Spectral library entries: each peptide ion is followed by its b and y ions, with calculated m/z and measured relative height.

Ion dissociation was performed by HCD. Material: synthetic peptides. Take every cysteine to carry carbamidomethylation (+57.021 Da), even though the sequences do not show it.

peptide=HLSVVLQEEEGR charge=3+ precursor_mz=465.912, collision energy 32
175.12 16 y1
232.14 36 y2
251.15 54 b2
338.18 17 b3
361.18 21 y3
437.25 44 b4
490.23 48 y4
536.32 100 b5
619.27 79 y5
649.40 17 b6
747.33 43 y6
860.41 12 y7

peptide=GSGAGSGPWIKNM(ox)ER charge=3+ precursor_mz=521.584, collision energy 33
145.06 23 b2
175.12 8 y1
202.08 12 b3
273.12 7 b4
304.16 2 y2
330.14 2 b5
347.17 4 y5++
403.71 2 y6++
451.20 3 y3
496.75 3 y7++
545.28 22 y8++
565.24 18 y4
573.79 30 y9++
617.31 26 y10++
645.82 100 y11++
681.34 22 y12++
693.33 33 y5
709.85 46 y13++
806.42 13 y6
992.50 4 y7
1089.55 3 y8
1146.57 1 y9

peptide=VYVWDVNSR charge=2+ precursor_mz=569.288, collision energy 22
175.12 14 y1
263.14 85 b2
362.21 28 b3
438.22 25 y7++
475.26 6 y4
519.75 7 y8++
548.29 11 b4
590.29 31 y5
762.38 5 b6
776.37 100 y6
875.44 98 y7
876.43 32 b7
1038.50 8 y8

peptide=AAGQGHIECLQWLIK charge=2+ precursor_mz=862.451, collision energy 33
143.08 15 b2
147.11 53 y1
260.20 52 y2
373.28 27 y3
462.70 6 b9++
519.25 7 b10++
522.24 46 b6
559.36 29 y4
583.27 31 b11++
635.33 38 b7
670.36 20 y10++
676.31 37 b12++
732.86 7 b13++
764.37 20 b8
791.41 21 y13++
924.40 26 b9
960.53 5 y7
1037.48 30 b10
1089.58 38 y8
1165.54 100 b11
1202.66 24 y9
1339.72 6 y10
1351.62 18 b12
1396.74 7 y11
1464.71 19 b13

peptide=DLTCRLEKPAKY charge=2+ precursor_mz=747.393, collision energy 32
182.08 7 y1
229.12 10 b2
310.18 52 y2
381.21 7 y3
478.27 41 y4
557.29 17 b9++
592.81 14 b10++
606.36 9 y5
633.34 9 y10++
646.30 9 b5
656.86 100 b11++
689.88 17 y11++
759.38 7 b6
888.42 33 b7
1016.52 85 b8
1184.61 28 b10
1265.67 3 y10

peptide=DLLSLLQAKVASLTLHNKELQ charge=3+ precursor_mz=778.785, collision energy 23
147.08 100 y1
229.12 87 b2
260.16 30 y2
342.20 41 b3
384.70 17 y6++
389.20 4 y3
429.23 37 b4
441.25 7 y7++
491.77 9 y8++
517.30 4 y4
541.33 4 b10++
542.32 16 b5
576.85 6 b11++
591.83 5 y10++
620.37 3 b12++
631.34 24 y5
655.40 15 b6
676.88 4 y12++
740.93 9 y13++
768.40 48 y6
776.45 17 y14++
783.46 5 b7
840.48 15 y15++
852.51 8 b16++
854.50 9 b8
881.48 12 y7
897.02 23 y16++
953.56 7 y17++
982.53 10 y8
997.08 16 y18++
1081.66 6 b10
1094.64 6 b20++

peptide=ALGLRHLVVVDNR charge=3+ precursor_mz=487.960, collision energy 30
175.12 3 y1
185.13 10 b2
242.15 3 b3
289.16 59 y2
301.67 2 y5++
324.70 15 b6++
381.24 40 b7++
404.19 12 y3
430.78 30 b8++
476.27 2 y8++
480.31 10 b9++
503.26 32 y4
511.34 5 b5
529.85 1 b10++
554.32 3 y9++
587.36 6 b11++
602.33 64 y5
610.86 5 y10++
639.38 100 y11++
648.39 40 b6
695.92 12 y12++
701.39 23 y6
761.48 15 b7
814.48 2 y7
860.55 5 b8
951.54 1 y8
959.61 1 b9

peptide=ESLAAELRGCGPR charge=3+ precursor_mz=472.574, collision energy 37
175.12 17 y1
217.08 5 b2
272.17 3 y2
329.19 2 y3
351.68 2 y6++
408.22 58 y7++
472.24 5 b5
472.74 24 y8++
489.22 2 y4
508.26 72 y9++
543.78 100 y10++
546.25 20 y5
600.32 25 y11++
643.84 12 y12++

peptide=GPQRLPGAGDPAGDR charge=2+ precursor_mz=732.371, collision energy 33
175.12 16 y1
439.24 6 b4
515.26 100 y5
552.33 3 b5
912.42 9 y10
949.48 66 b10
1025.50 2 y11
1289.62 5 b14